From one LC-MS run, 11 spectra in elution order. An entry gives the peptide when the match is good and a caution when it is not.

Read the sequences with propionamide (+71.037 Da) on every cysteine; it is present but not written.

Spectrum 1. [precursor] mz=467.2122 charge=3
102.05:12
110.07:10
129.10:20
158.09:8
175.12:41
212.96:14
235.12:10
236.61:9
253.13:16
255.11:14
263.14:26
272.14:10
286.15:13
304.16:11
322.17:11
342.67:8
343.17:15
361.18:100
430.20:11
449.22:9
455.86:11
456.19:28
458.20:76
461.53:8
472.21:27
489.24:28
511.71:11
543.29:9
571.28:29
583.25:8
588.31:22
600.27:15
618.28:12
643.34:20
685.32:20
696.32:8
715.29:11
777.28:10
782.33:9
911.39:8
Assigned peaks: 175.12 (y1 +R), 304.16 (y2 +E), 361.18 (y3 +G), 489.24 (y4 +Q), 618.28 (y5 +E), 715.29 (y6 +N(-nh3)), 272.14 (b2 +DR), 458.20 (b4 +GE), 571.28 (b5 +L), 286.15 (b5^2), 685.32 (b6 +N), 343.17 (b6^2), 782.33 (b7 +N(-nh3)), 911.39 (b8 +E), 456.19 (b8^2), 158.09 (y1-17), 472.21 (y4-17), 236.61 (y4-17^2), 600.27 (y5-18), 255.11 (b2-17), 511.71 (b9-17^2), 430.20 (a4), 543.29 (a5), 461.53 (parent-17^3), 102.05 (E immonium)
Proposed peptide: DRGELNN(-nh3)EQGER
Certainty: 90%
Explained intensity: 72%
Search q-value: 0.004
Protein: Sodium/potassium-transporting ATPase subunit beta (ATP1B1, G3MWR4)

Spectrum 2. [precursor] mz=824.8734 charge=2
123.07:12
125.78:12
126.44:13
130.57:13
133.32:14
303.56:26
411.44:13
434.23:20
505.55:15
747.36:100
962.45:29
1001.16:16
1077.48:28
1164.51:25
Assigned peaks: 434.23 (y4), 747.36 (y7 +PSE), 962.45 (y9 +SQ), 1077.48 (y10 +D), 1164.51 (y11 +S)
Proposed peptide: AAVDQSDSQPSEASTR
Certainty: 90%
Explained intensity: 60%
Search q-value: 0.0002
Protein: Very long-chain specific acyl-CoA dehydrogenase, mitochondrial (ACADVL, P48818)

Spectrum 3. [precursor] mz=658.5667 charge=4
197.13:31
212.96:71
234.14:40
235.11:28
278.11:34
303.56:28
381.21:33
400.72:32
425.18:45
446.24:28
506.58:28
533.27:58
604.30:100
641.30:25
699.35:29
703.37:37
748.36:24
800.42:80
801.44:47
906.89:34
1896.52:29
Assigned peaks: 446.24 (y4), 533.27 (y5 +S), 604.30 (y6 +A), 703.37 (y7 +V), 800.42 (y8 +P), 400.72 (y8^2), 235.11 (a2), 197.13 (internal-PV)
Proposed peptide: DFEKPEGPRPANSSSSGSPVASSPSR at M+1
Certainty: 60%

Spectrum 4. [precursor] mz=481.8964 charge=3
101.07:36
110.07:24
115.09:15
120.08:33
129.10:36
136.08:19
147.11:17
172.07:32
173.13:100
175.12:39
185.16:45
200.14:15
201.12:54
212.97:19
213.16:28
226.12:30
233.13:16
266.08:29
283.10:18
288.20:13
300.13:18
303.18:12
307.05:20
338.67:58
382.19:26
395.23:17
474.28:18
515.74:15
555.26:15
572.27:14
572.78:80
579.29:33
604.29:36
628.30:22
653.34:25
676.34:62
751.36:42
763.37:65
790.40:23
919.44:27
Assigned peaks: 175.12 (y1 +R), 288.20 (y2 +L), 653.34 (y4 +YW(ox)), 790.40 (y5 +H), 919.44 (y6 +E), 572.78 (y8^2 +PQ), 382.19 (y8^3), 172.07 (b2 +NG), 300.13 (b3 +Q), 628.30 (y9-17^2), 283.10 (b3-17), 101.07 (Q immonium), 110.07 (H immonium), 136.08 (Y immonium)
Proposed peptide: NGQPQEHYW(ox)LR
Certainty: 45%
Next best: NGQPQEH(ox)YWLR, probability 10%
Localization is not certain.

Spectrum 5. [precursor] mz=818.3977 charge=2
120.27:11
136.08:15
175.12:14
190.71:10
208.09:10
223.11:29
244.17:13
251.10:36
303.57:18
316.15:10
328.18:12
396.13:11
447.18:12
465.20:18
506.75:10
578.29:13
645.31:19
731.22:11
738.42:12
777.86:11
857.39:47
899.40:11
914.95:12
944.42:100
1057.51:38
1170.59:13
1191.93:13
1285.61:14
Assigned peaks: 175.12 (y1 +R), 645.31 (y5), 857.39 (y7 +PD), 944.42 (y8 +S), 1057.51 (y9 +I), 1170.59 (y10 +L), 1285.61 (y11 +D), 251.10 (b2 +SY), 465.20 (b4 +VD), 578.29 (b5 +L), 447.18 (b4-18), 223.11 (a2), 136.08 (Y immonium)
Proposed peptide: SYVDLISPDCQAPR at M+1
Certainty: 99%
Explained intensity: 68%
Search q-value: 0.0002
Protein: Transcobalamin-2 (TCN2, Q9XSC9)

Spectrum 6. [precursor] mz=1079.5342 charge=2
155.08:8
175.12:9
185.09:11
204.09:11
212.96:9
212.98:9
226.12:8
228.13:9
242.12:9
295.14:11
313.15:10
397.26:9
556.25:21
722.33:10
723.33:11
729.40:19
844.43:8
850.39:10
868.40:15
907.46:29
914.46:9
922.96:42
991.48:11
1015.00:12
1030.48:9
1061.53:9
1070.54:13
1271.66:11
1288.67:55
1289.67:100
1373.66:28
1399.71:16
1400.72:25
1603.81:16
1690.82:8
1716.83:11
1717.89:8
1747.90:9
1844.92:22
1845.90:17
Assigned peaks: 397.26 (y3 +HLK), 729.40 (y7), 844.43 (y8 +D), 1288.67 (y12), 226.12 (b3 +AGP), 313.15 (b4 +S), 868.40 (b9), 1271.66 (y12-17), 1399.71 (y13-17), 295.14 (b4-18), 722.33 (b8-18), 850.39 (b9-18), 1061.53 (b11-17), 242.12 (internal-GPS), 556.25 (internal-PGSWQ), 1289.67 (y12 13C), 1400.72 (y13-17 13C)
Proposed peptide: AGPSPGSWQPLSFDGGAFHLK at M+2
Certainty: 65%
Next best: AGPSPGSWQ(deam)PLSFDGGAFHLK at M+1, probability 25%
Either deamidation, or the instrument picked a heavier isotope.
Protein: Hydroxyproline dehydrogenase (PRODH2, A6QQ74)

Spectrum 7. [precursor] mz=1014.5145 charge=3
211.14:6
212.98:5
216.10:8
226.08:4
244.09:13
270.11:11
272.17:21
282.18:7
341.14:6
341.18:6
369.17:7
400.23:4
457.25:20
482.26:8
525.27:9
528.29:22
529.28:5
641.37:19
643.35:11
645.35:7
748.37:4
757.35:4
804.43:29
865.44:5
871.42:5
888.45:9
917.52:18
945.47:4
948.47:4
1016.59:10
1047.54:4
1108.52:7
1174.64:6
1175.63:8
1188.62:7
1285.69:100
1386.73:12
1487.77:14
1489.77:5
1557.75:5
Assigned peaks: 272.17 (y2 +PR), 400.23 (y3 +Q), 457.25 (y4 +G), 528.29 (y5 +A), 641.37 (y6 +I), 804.43 (y7 +Y), 917.52 (y8 +L), 1016.59 (y9 +V), 1188.62 (y11 +GD), 1285.69 (y12 +P), 643.35 (y12^2), 1386.73 (y13 +T), 1487.77 (y14 +T), 244.09 (b2 +NE), 341.14 (b3 +P), 525.27 (b5 +LA), 888.45 (b8 +SYL), 945.47 (b9 +G), 1108.52 (b10 +Y), 226.08 (b2-18), 757.35 (b7-18), 871.42 (b8-17), 216.10 (a2), 211.14 (internal-PL), 270.11 (internal-PGD), 282.18 (internal-PLA), 482.26 (internal-PGDVL)
Proposed peptide: NEPLASYLGYTVSSATTPGDVLYIAGQPR at M+1
Certainty: 99%
Explained intensity: 84%
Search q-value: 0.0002
Protein: Integrin alpha-1 (ITGA1, F1MMN6)

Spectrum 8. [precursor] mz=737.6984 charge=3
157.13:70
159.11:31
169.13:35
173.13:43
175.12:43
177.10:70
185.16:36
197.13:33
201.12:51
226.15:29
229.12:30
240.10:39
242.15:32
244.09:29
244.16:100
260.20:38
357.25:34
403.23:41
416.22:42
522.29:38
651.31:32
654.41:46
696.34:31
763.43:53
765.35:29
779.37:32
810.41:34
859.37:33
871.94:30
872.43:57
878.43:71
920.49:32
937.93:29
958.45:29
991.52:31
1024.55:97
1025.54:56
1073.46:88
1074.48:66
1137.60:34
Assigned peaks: 260.20 (y2 +LK), 522.29 (y4 +FD), 763.43 (y7 +AGL), 1024.55 (y10 +GGF), 416.22 (b4), 859.37 (b8), 958.45 (b9 +V), 1073.46 (b10 +D), 779.37 (b16-18^2), 242.15 (internal-AGL)
Proposed peptide: ATSRPGCDVDLGGFAGLFDLK at M+1
Certainty: 90%
Explained intensity: 27%
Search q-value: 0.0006
Protein: Trifunctional purine biosynthetic protein adenosine-3 (GART, Q59A32)

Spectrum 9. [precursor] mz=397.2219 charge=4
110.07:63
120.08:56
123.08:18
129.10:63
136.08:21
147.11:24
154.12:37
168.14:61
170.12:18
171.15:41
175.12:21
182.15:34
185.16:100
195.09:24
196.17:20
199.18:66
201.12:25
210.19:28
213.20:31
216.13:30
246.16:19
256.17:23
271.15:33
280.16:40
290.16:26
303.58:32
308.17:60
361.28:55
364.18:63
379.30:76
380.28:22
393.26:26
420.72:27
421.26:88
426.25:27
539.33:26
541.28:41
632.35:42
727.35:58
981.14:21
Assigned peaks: 175.12 (y1 +R), 246.16 (y2 +A), 541.28 (y5 +GTH), 271.15 (y5^2), 727.35 (y7 +GE), 364.18 (y7^2), 420.72 (y8^2 +L), 195.09 (b2 +HG), 308.17 (b3 +L), 421.26 (b4 +I), 632.35 (b6 +PN), 290.16 (b3-18), 110.07 (H immonium)
Proposed peptide: HGLIPNLLGEGTHAR at M+1
Certainty: 99%
Explained intensity: 36%
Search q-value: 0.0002
Protein: Glycogen debranching enzyme (AGL, A0AAA9SJD1)

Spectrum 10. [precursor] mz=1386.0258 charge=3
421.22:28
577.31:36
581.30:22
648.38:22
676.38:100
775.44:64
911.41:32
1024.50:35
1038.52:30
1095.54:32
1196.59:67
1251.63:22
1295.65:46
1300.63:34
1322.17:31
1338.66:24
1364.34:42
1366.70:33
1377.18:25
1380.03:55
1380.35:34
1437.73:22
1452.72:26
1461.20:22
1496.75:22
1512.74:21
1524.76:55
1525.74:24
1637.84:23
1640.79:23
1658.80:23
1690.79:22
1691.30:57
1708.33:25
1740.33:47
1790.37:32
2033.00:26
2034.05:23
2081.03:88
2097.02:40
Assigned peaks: 581.30 (y5), 911.41 (y8 +NSE), 1024.50 (y9 +L), 1095.54 (y10 +A), 1196.59 (y11 +T), 1295.65 (y12 +V), 1366.70 (y13 +A), 1437.73 (y14 +A), 1524.76 (y15 +S), 1637.84 (y16 +L), 2081.03 (y20), 1322.17 (y25^2), 1452.72 (y27^2 +NF), 1690.79 (y31^2), 1740.33 (y32^2 +V), 1300.63 (y36^3), 577.31 (b6), 676.38 (b7 +V), 775.44 (b8 +V), 1251.63 (b12), 1512.74 (b14 +NF), 648.38 (a7), 1380.03 (parent-17^3), 421.22 (internal-PSHV)
Proposed peptide: AALPSHVVTM(ox)LDNFPTNLHPMSQLSAAVTALNSESTFAR at M+1
Certainty: 75%
Next best: AALPSHVVTM(ox)LDNFPTN(deam)LHPMSQLSAAVTALNSESTFAR, probability 10%
Either deamidation, or the instrument picked a heavier isotope.
Protein: Citrate synthase, mitochondrial (CS, Q29RK1)

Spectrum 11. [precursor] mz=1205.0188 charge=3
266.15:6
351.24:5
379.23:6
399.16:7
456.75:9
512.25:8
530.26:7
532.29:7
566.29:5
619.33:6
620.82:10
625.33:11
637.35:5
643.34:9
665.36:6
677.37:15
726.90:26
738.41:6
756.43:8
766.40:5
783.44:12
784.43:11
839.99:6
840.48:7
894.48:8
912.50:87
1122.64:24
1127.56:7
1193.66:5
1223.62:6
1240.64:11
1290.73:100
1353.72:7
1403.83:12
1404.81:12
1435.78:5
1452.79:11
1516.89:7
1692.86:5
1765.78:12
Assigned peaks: 619.33 (y5), 912.50 (y8 +PPV), 456.75 (y8^2), 1122.64 (y10 +PI), 1193.66 (y11 +A), 1290.73 (y12 +P), 1403.83 (y13 +L), 1516.89 (y14 +L), 784.43 (b8), 1127.56 (b11 +DDL), 1240.64 (b12 +L), 1353.72 (b13 +L), 1452.79 (b14 +V), 894.48 (y8-18), 637.35 (y12-17^2), 766.40 (b8-18), 1223.62 (b12-17), 1435.78 (b14-17), 756.43 (a8), 266.15 (internal-PAP), 379.23 (internal-LPAP)
Proposed peptide: QLAEGLTADDLLLVLISGGGSALLPAPIPPVTLEEK at M+2
Certainty: 90%
Explained intensity: 67%
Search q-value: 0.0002
Protein: Glycerate kinase (GLYCTK, Q2KJF7)

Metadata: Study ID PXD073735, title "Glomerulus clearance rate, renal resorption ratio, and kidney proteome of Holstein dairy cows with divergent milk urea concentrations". Sample organism: Bos taurus. Protease: trypsin. Measurements were performed with Q Exactive HF as the instrument.